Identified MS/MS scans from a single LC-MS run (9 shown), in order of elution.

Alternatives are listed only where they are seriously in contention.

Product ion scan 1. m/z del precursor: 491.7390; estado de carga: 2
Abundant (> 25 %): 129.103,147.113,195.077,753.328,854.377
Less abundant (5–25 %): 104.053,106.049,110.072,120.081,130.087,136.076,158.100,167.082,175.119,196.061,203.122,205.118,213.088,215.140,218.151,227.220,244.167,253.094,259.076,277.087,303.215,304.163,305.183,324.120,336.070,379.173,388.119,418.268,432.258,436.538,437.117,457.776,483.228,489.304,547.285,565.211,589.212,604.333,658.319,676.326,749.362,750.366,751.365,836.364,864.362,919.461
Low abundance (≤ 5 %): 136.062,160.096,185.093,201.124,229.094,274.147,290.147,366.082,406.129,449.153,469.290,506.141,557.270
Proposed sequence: KTC[+45.9877]DALSAK - 90%
Protein match: NAD(P) transhydrogenase, mitochondrial isoform X1 (nnt, A0AC58I8H8)
Explained peaks: y1-H2O (129.103); y1-NH3 (130.087); y1 (147.113); y2-NH3 (201.124); y2 (218.151); y3 (305.183); internal C[+45.9877]DA (336.070); internal TC[+45.9877]D (366.082); y4 (418.268); internal TC[+45.9877]DA (437.117); internal C[+45.9877]DAL (449.153); precursor-NH3++ (483.228); y5 (489.304); b5 (565.211); y6 (604.333); y7 (753.328); b8 (836.364); y8 (854.377)
Likely co-fragmented peptide: EM(ox)EM(ox)ELEDERK (3+), giving b2 (277.087); y2 (303.215); b3 (406.129); y3 (432.258); y4 (547.285); y5 (676.326)

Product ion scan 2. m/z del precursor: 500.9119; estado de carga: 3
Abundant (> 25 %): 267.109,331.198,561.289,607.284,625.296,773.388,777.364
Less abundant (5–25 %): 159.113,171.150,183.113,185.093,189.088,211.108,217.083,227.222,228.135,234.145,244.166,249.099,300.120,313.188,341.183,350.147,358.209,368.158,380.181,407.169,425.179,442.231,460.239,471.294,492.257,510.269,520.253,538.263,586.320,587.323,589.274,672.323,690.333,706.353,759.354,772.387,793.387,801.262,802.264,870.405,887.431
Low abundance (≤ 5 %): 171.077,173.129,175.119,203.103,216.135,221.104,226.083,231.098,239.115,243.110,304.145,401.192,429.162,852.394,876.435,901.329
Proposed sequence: EHTGISVSETEPSK - 99%
Protein match: Melanoma cell adhesion molecule b isoform X1 (mcamb, A0A8M2B4F9)
Explained peaks: internal PS (185.093); internal SE-CO (189.088); internal ET-CO (203.103); y2-H2O (216.135); internal SE (217.083); internal ET (231.098); y2 (234.145); a2 (239.115); b2-H2O (249.099); b2 (267.109); b6-H2O++ (304.145); y3-H2O (313.188); y3 (331.198); b3-H2O (350.147); b3 (368.158); y7-H2O++ (380.181); b4-H2O (407.169); b4 (425.179); y4-H2O (442.231); y4 (460.239); a5 (510.269); b5-H2O (520.253); b5 (538.263); y5 (561.289); b6-H2O (607.284); b6 (625.296); y6-H2O (672.323); y6 (690.333); b7-H2O (706.353); y7-H2O (759.354); y7 (777.364); b8-H2O (793.387); y8 (876.435)
Likely co-fragmented peptide: LNGEDINPK (2+), giving b2 (228.135); y2 (244.166); y3 (358.209); y4 (471.294); y5 (586.320); y7 (772.387)

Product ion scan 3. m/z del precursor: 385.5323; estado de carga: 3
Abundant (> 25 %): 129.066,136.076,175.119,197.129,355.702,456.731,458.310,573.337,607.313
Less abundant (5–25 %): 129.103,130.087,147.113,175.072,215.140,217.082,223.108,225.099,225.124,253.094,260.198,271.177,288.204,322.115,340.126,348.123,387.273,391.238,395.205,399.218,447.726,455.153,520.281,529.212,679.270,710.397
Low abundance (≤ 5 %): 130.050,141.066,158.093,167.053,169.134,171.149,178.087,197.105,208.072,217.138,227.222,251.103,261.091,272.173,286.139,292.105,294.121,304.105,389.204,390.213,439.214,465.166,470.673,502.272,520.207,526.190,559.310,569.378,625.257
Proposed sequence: EIDSHDAVIR - 95%
Explained peaks: y1-NH3 (158.093); y1 (175.119); internal SH-CO (197.105); a2 (215.140); internal SH (225.099); b2-H2O (225.124); internal HD (253.094); y2-NH3 (271.177); internal DAV (286.139); y2 (288.204); internal DSH-H2O (322.115); internal DSH (340.126); y6++ (355.702); y3 (387.273); y7-H2O++ (390.213); y7++ (399.218); y8-H2O++ (447.726); internal DSHD (455.153); y8++ (456.731); y4 (458.310); y5 (573.337); b6-H2O (679.270); y6 (710.397)

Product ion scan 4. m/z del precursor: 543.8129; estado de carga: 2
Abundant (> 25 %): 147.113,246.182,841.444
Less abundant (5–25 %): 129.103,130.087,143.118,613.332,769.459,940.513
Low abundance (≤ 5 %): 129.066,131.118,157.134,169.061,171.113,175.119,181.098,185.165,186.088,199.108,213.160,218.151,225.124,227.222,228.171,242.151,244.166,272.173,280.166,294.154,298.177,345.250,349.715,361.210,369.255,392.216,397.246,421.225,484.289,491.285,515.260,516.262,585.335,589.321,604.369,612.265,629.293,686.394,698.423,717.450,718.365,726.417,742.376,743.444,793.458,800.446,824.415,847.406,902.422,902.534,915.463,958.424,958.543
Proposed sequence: VLRDEIDVK - 99%
Protein match: AFG3-like AAA ATPase 2 (afg3l2, A9JRG9)
Explained peaks: y1-H2O (129.103); y1-NH3 (130.087); y1 (147.113); a2 (185.165); b2 (213.160); y2-H2O (228.171); y2 (246.182); y3 (361.210); b7++ (421.225); b4 (484.289); a5 (585.335); b5 (613.332); a6 (698.423); y6 (718.365); b6 (726.417); b7-NH3 (824.415); b7 (841.444); b8 (940.513)

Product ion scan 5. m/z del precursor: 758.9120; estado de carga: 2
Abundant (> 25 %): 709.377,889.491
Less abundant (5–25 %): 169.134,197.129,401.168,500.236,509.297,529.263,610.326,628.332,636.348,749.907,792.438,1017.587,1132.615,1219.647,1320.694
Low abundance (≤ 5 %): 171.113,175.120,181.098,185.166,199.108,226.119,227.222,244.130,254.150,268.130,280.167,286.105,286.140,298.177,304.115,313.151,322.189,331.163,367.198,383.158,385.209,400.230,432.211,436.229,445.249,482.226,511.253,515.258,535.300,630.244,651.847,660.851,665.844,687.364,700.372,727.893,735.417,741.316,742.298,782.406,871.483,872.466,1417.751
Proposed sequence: VPTSDKPGVTVNFR - 99%
Protein match: Eukaryotic translation initiation factor 4 gamma 1a isoform X1 (eif4g1a, A0A8M3B020)
Explained peaks: a2 (169.134); internal PT-CO (171.113); y1 (175.120); internal PT-H2O (181.098); b2 (197.129); internal PT (199.108); internal DK (244.130); internal PGV (254.150); internal PTS-H2O (268.130); b3-H2O (280.167); internal TSD-H2O (286.105); internal PTS (286.140); b3 (298.177); internal TSD (304.115); internal SDK-H2O (313.151); y2 (322.189); internal SDK (331.163); b4-H2O (367.198); b4 (385.209); internal PTSD (401.168); internal TSDK (432.211); y3 (436.229); y8++ (445.249); b5-H2O (482.226); b5 (500.236); y9++ (509.297); internal PTSDK (529.263); y4 (535.300); y11++ (610.326); b6 (628.332); y5 (636.348); y12-H2O++ (651.847); y12++ (660.851); y13-H2O++ (700.372); y13++ (709.377); y6 (735.417); precursor-H2O++ (749.907); b8 (782.406); y7 (792.438); y8-H2O (871.483); y8-NH3 (872.466); y8 (889.491); y9 (1017.587); y10 (1132.615); y11 (1219.647); y12 (1320.694); y13 (1417.751)

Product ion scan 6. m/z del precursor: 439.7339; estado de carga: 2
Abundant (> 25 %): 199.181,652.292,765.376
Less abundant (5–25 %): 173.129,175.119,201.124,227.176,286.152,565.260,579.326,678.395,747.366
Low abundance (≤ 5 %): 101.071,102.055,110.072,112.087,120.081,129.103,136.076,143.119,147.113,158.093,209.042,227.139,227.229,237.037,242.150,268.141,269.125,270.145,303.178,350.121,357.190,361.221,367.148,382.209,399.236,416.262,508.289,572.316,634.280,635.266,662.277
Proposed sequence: ILSC[+45.9877]LQR - 90%
Protein match: NADH dehydrogenase [ubiquinone] 1 alpha subcomplex subunit 5 (ndufa5, Q5BJA2)
Explained peaks: Q immonium (101.071); R-NH3 immonium (112.087); y1-NH3 (158.093); internal LS-CO (173.129); y1 (175.119); a2 (199.181); internal LS (201.124); internal SC[+45.9877]-CO (209.042); b2 (227.176); internal SC[+45.9877] (237.037); internal LQ (242.150); y2-NH3 (286.152); y2 (303.178); internal LSC[+45.9877] (350.121); y3-NH3 (399.236); y3 (416.262); y4 (565.260); y5-H2O (634.280); y5-NH3 (635.266); y5 (652.292); y6-H2O (747.366); y6 (765.376)

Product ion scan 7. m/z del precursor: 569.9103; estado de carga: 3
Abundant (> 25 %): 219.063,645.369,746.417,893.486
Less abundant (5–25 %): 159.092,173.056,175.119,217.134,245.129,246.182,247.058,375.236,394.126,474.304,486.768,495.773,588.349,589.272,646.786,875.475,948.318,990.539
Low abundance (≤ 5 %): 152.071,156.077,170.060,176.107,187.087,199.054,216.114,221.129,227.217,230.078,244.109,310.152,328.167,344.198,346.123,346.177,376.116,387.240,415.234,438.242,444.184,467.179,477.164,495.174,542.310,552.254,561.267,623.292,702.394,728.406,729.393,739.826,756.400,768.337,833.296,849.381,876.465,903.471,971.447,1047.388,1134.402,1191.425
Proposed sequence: DGGWDGRDPEC[+45.9877]EVVK - 90%
Protein match: Regulator of complement activation group 2 gene 1 isoform X1 (rca2.1, A0A8M2B906)
Explained peaks: W immonium (159.092); b2 (173.056); b3 (230.078); y2 (246.182); y9-NH3++ (552.254); y10++ (589.272); y5 (623.292); y11++ (646.786); y12++ (739.826); y13++ (768.337); y7 (849.381)

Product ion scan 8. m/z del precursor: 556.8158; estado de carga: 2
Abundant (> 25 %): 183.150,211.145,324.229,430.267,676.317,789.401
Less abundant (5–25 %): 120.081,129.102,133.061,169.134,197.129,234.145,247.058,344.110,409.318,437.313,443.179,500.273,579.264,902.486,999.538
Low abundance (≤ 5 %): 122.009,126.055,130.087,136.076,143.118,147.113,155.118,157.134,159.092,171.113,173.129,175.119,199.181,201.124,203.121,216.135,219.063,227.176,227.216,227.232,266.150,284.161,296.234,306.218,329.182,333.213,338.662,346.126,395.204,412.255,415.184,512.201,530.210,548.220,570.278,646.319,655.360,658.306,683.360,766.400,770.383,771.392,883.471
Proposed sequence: LPLLPC[+45.9877]PVSK - 90%
Protein match: N-acetylneuraminate lyase (npl, Q6NYR8)
Explained peaks: y1-H2O (129.102); y1-NH3 (130.087); y1 (147.113); internal PV-CO (169.134); a2 (183.150); internal PV (197.129); internal LL-CO (199.181); b2 (211.145); y2-H2O (216.135); internal PC[+45.9877]-CO (219.063); internal LL (227.176); y2 (234.145); internal PC[+45.9877] (247.058); internal PVS-H2O (266.150); internal PVS (284.161); a3 (296.234); b3-H2O (306.218); b3 (324.229); y3 (333.213); y6++ (338.662); internal PC[+45.9877]P (344.110); internal C[+45.9877]PV (346.126); y7++ (395.204); a4 (409.318); y4-H2O (412.255); y4 (430.267); b4 (437.313); internal PC[+45.9877]PV (443.179); y9++ (500.273); internal PC[+45.9877]PVS (530.210); internal PLLPC[+45.9877] (570.278); y5 (579.264); y6-H2O (658.306); y6 (676.317); b6 (683.360); y7-H2O (771.392); y7 (789.401); y8 (902.486); y9 (999.538)

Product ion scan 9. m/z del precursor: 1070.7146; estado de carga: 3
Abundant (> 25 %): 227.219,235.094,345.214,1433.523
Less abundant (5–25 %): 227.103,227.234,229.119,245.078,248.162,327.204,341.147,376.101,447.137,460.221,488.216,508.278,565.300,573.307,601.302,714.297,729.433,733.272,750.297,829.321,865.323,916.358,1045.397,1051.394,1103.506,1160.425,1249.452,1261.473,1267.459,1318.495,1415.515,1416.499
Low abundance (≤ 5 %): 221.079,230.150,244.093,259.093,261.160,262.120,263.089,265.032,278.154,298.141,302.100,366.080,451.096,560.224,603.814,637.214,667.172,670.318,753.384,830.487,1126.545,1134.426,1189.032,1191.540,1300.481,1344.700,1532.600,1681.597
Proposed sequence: C[+45.9877]IPENFLC[+45.9877]DGETDC[+45.9877]VDGTDESDC[+45.9877]GYPTK - 90%
Protein match: Uncharacterized protein si:dkey-88l16.3 isoform X1 (si:dkey-88l16.3, A0AC58GLH5)
Explained peaks: internal PE (227.103); y2-H2O (230.150); a2 (235.094); internal EN (244.093); b2-H2O (245.078); y2 (248.162); internal FL (261.160); internal NF (262.120); b2 (263.089); internal C[+45.9877]D (265.032); internal DGE (302.100); y3-H2O (327.204); internal PEN (341.147); y3 (345.214); internal TDC[+45.9877] (366.080); internal DESD (447.137); internal C[+45.9877]DGE (451.096); internal PENF (488.216); y4 (508.278); y5 (565.300); internal PENFL (601.302); y6 (714.297); b6-NH3 (733.272); b6 (750.297); y7 (829.321); y8 (916.358); y9 (1045.397); y10 (1160.425); y11 (1261.473); y12-H2O (1300.481); y12 (1318.495); y13-H2O (1415.515); y13-NH3 (1416.499); y13 (1433.523); y14 (1532.600); y15 (1681.597)

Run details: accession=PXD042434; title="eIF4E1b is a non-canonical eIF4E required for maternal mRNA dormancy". The sample is from Danio rerio. The protease here was trypsin. Fragmentation | HCD.